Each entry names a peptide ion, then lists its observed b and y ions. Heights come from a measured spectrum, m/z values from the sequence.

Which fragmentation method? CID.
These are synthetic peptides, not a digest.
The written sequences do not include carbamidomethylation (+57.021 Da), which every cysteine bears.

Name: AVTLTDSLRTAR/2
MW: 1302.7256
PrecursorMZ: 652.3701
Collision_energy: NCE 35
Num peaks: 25
246.156 2 y2
272.160 8 b3
347.204 11 y3
352.214 100 y6 2+
385.245 2 b4
409.728 6 y7 2+
460.251 5 y8 2+
486.292 13 b5
503.305 3 y4
516.793 6 y9 2+
565.314 3 b11 2+
567.317 20 y10 2+
601.319 6 b6
616.389 9 y5
616.852 9 y11 2+
688.351 1 b7
703.421 40 y6
801.435 24 b8
818.448 7 y7
919.496 6 y8
957.536 11 b9
1032.580 2 y9
1058.584 5 b10
1129.621 27 b11
1133.627 2 y10

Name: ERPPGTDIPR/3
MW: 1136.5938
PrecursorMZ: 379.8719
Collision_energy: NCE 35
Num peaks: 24
175.119 20 y1
192.106 1 b3 2+
193.132 4 y3 2+
250.645 28 y4 2+
269.143 4 b5 2+
272.172 100 y2
286.151 10 b2
301.169 38 y5 2+
319.666 25 b6 2+
329.680 37 y6 2+
377.180 1 b7 2+
385.256 21 y3
426.732 12 y8 2+
433.722 32 b8 2+
480.257 5 b4
482.248 6 b9 2+
500.283 61 y4
504.783 4 y9 2+
537.278 5 b5
601.330 7 y5
638.326 7 b6
658.352 9 y6
753.353 1 b7
755.405 1 y7

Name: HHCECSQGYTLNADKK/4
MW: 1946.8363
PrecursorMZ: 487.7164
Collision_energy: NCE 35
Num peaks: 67
138.066 2 b2 2+
138.108 2 y2 2+
147.113 3 y1
154.429 1 y4 3+
192.443 1 y5 3+
218.082 4 b3 2+
230.138 1 y6 3+
231.140 2 y4 2+
242.081 2 b5 3+
271.092 1 b6 3+
275.125 57 b2
275.208 57 y2
282.603 29 b4 2+
288.161 11 y5 2+
313.778 1 b7 3+
318.175 2 y8 3+
332.785 2 b8 3+
337.182 1 y9 3+
344.703 14 y6 2+
362.618 52 b5 2+
379.868 1 y10 3+
387.140 2 b9 3+
390.235 9 y3
395.227 20 y7 2+
406.134 31 b6 2+
408.879 10 y11 3+
420.822 28 b10 3+
435.156 6 b3
458.517 5 b11 3+
461.272 77 y4
462.222 18 y12 3+
470.163 43 b7 2+
476.759 25 y8 2+
496.531 13 b12 3+
498.674 49 b8 2+
505.237 71 y13 3+
505.269 71 y9 2+
520.210 8 b13 3+
558.553 59 b14 3+
558.580 59 y14 3+
564.198 16 b4
569.299 29 y10 2+
575.315 75 y5
580.206 37 b9 2+
601.251 5 b15 3+
604.266 12 y15 3+
612.815 100 y11 2+
630.730 69 b10 2+
687.272 11 b11 2+
688.399 26 y6
692.830 55 y12 2+
724.229 8 b5
744.293 12 b12 2+
757.351 3 y13 2+
779.812 5 b13 2+
789.446 14 y7
811.261 2 b6
837.325 69 b14 2+
837.367 69 y14 2+
939.320 2 b7
952.510 1 y8
996.341 2 b8
1009.531 3 y9
1137.590 1 y10
1159.404 1 b9
1260.452 1 b10
1373.536 1 b11

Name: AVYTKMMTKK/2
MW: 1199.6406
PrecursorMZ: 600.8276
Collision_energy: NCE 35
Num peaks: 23
171.113 1 b2
275.208 3 y2
282.163 1 b5 2+
334.176 3 b3
376.255 6 y3
383.719 2 y6 2+
413.204 2 b7 2+
435.224 10 b4
463.727 1 b8 2+
507.296 18 y4
515.775 100 y8 2+
527.775 3 b9 2+
563.319 4 b5
565.309 21 y9 2+
638.336 24 y5
694.359 6 b6
766.431 15 y6
825.400 8 b7
867.479 28 y7
926.447 11 b8
1030.542 25 y8
1054.542 25 b9
1129.611 1 y9

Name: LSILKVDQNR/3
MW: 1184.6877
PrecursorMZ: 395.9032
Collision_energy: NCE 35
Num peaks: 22
175.119 1 y1
201.123 11 b2
209.114 1 y3 2+
266.627 1 y4 2+
289.162 1 y2
314.207 1 b3
316.162 1 y5 2+
327.731 1 b6 2+
380.209 3 y6 2+
385.245 1 b7 2+
417.220 1 y3
427.292 1 b4
436.751 22 y7 2+
449.274 1 b8 2+
493.293 100 y8 2+
532.247 1 y4
536.809 54 y9 2+
555.386 1 b5
631.316 1 y5
759.411 1 y6
872.495 1 y7
897.540 1 b8

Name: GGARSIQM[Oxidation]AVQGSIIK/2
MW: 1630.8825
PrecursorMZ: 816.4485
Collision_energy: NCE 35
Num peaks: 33
260.197 14 y2
342.188 9 b4
373.281 11 y3
408.253 1 y8 2+
409.203 3 b8 2+
429.220 11 b5
444.721 19 b9 2+
460.313 10 y4
494.256 24 b10 2+
517.334 38 y5
542.305 17 b6
558.285 26 b11 2+
586.796 22 b12 2+
602.342 3 y11 2+
630.312 28 b13 2+
645.393 57 y6
670.363 46 b7
686.854 12 b14 2+
723.909 9 y13 2+
743.396 20 b15 2+
744.461 20 y7
759.427 12 y14 2+
888.436 24 b9
962.534 10 y9
987.504 100 b10
1090.593 9 y10
1115.563 53 b11
1172.584 14 b12
1203.677 3 y11
1259.616 23 b13
1290.709 9 y12
1372.700 66 b14
1485.784 31 b15

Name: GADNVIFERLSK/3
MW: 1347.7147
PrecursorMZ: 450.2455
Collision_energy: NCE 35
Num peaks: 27
129.066 6 b2
147.113 3 y1
174.118 1 y3 2+
234.145 3 y2
244.093 10 b3
252.169 3 y4 2+
316.690 8 y5 2+
347.229 2 y3
358.136 4 b4
390.224 57 y6 2+
446.766 1 y7 2+
457.204 8 b5
496.300 31 y8 2+
501.754 2 b9 2+
503.330 5 y4
553.322 100 y9 2+
558.296 4 b10 2+
570.288 6 b6
601.812 9 b11 2+
632.373 15 y5
646.354 4 y11 2+
717.357 1 b7
779.441 7 y6
846.399 1 b8
892.525 1 y7
1002.500 1 b9
1115.584 1 b10

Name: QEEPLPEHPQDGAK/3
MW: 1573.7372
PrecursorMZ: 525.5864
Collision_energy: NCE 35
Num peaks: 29
147.113 1 y1
218.150 1 y2
258.108 3 b2
275.171 11 y3
308.158 3 y6 2+
376.688 7 y7 2+
387.151 3 b3
390.198 1 y4
441.209 2 y8 2+
480.725 4 b8 2+
484.204 1 b4
489.736 100 y9 2+
518.257 1 y5
529.251 1 b9 2+
546.278 5 y10 2+
593.280 1 b10 2+
594.804 72 y11 2+
597.288 2 b5
615.310 19 y6
650.794 22 b11 2+
659.325 14 y12 2+
694.341 1 b6
714.823 3 b13 2+
723.847 2 y13 2+
752.369 3 y7
823.383 1 b7
881.411 1 y8
960.442 1 b8
978.464 2 y9

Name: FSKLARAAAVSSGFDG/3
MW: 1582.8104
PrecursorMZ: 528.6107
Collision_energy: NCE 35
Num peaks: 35
182.105 1 b3 2+
191.066 13 y2
235.108 2 b2
274.166 1 b5 2+
338.135 3 y3
352.216 1 b6 2+
363.203 1 b3
395.156 6 y4
423.253 2 b8 2+
458.772 4 b9 2+
476.287 1 b4
482.188 11 y5
508.306 38 b10 2+
519.254 19 y11 2+
547.324 4 b5
551.822 16 b11 2+
554.773 1 y12 2+
569.220 6 y6
595.338 23 b12 2+
611.315 1 y13 2+
623.849 61 b13 2+
668.289 1 y7
675.362 1 y14 2+
697.383 100 b14 2+
703.425 1 b6
718.878 1 y15 2+
739.326 2 y8
754.896 16 b15 2+
774.462 1 b7
810.363 1 y9
845.499 1 b8
881.400 2 y10
1015.605 1 b10
1246.690 1 b13
1349.717 1 y14